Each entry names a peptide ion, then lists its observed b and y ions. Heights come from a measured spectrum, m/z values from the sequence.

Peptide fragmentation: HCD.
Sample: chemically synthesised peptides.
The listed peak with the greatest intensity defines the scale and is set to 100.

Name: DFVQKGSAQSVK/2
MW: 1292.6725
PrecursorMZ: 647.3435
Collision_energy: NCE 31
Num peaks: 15
147.113 29 y1+
246.181 12 y2+
263.103 94 b2+
333.213 18 y3+
362.171 35 b3+
466.762 18 y9++
516.296 47 y10++
589.830 41 y11++
619.341 12 y6+
676.362 100 y7+
804.457 59 y8+
932.516 41 y9+
961.474 29 b9+
1031.584 12 y10+
1147.574 6 b11+

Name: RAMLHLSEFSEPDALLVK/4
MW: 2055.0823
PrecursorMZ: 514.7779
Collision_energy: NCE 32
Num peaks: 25
147.113 24 y1+
246.181 11 y2+
305.168 26 b5++
359.186 3 b3+
359.265 13 y3+
361.710 23 b6++
378.237 100 y7++
391.534 2 b10+++
405.226 27 b7++
469.747 92 b8++
472.270 16 b4+
472.349 7 y4+
543.282 35 b9++
543.386 18 y5+
586.798 26 b10++
609.329 29 b5+
610.322 8 y16+++
637.333 3 b17+++
651.319 17 b11++
658.413 26 y6+
722.413 23 b6+
755.466 68 y7+
809.445 4 b7+
884.509 2 y8+
938.488 9 b8+

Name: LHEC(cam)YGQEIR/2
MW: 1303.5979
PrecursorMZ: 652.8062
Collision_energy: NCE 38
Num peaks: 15
175.119 26 y1+
251.150 97 b2+
288.203 38 y2+
380.193 23 b3+
417.246 4 y3+
540.224 2 b4+
545.304 3 y4+
596.264 29 y9++
602.326 21 y5+
765.389 22 y6+
888.367 1 b7+
925.420 61 y7+
1017.409 1 b8+
1054.462 100 y8+
1191.521 2 y9+

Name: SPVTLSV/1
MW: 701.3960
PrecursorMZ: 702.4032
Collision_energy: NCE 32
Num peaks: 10
118.086 1 y1+
185.092 45 b2+
205.118 35 y2+
284.160 69 b3+
318.202 4 y3+
385.208 100 b4+
419.250 9 y4+
498.292 36 b5+
585.324 13 b6+
615.371 4 y6+